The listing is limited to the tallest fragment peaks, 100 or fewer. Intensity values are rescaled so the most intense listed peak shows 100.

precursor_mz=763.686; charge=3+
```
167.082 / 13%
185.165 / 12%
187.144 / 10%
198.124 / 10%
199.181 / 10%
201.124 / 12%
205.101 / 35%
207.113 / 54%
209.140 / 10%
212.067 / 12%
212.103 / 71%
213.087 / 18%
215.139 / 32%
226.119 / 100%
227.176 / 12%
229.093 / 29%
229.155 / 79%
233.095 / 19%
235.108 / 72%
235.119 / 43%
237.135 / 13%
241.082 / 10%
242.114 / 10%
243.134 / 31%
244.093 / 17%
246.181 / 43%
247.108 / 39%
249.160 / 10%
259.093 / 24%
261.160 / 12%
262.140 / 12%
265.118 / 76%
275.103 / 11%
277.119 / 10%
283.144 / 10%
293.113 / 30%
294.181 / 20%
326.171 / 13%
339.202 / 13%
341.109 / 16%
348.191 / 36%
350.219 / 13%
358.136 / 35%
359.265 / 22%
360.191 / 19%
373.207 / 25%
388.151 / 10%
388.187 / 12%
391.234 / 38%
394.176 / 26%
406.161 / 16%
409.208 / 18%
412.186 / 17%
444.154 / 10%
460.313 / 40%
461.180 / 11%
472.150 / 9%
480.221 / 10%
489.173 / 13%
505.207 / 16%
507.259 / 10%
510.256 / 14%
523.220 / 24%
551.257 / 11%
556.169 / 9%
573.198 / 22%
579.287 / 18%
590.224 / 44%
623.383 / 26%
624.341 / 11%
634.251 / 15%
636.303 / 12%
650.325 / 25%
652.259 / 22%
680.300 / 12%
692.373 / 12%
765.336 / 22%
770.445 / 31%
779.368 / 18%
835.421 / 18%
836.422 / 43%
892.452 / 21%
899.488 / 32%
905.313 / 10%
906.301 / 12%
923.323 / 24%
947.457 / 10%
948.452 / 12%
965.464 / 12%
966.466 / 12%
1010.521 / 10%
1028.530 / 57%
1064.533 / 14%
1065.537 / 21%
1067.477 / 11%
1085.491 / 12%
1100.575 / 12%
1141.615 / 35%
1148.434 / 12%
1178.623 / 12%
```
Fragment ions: 229.16 [y2-NH3]; 1028.53 [y8]; 590.22 [b5]; 246.18 [y2]; 460.31 [y4]; 358.14 [internal-NNE]; 205.10 [a2]; 1141.62 [y9]; 899.49 [y7]; 770.45 [y6]; 623.38 [y5]; 394.18 [internal-FYT-H2O]; 923.32 [b8]; 573.20 [b5-NH3]; 359.27 [y3]; 233.10 [b2]; 412.19 [internal-FYT]; 406.16 [internal-EEF]; 489.17 [internal-MNNE]; 339.20 [internal-PQI]; 1148.43 [b10]; 1085.49 [y18-H2O^2]; 906.30 [b8-NH3]; 461.18 [b4]; 388.15 [internal-EEF-H2O]; 444.15 [b4-NH3]; 905.31 [b8-H2O]; 1010.52 [y8-H2O]
Hits:
1. TMNNEMSDPQIEEFYTIVK 99%
Modified residues: none
Formula: C99H153N23O35S2
Monoisotopic mass: 2288.0341 Da
Bonds covered: 12 of 18
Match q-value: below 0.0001
Precursor neutral mass: 2288.036 Da
Order not shown by the fragments: T1-M2, M6-D8, P9-Q10, V18-K19
Likely also present: AYLLVEPDLTFDK [z=2] - 235.11 [b2]; 262.14 [y2]; 348.19 [b3]; 409.21 [y3]; 510.26 [y4]; 835.42 [y7]

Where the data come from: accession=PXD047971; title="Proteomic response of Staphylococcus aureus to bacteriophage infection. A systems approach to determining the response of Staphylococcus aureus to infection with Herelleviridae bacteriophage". The sample is from Staphylococcus aureus. Conditions of this sample: strain: SA191REV (sequence type 239); material: cells; medium: LB. Digestion: trypsin. The instrument in this experiment was Q Exactive HF.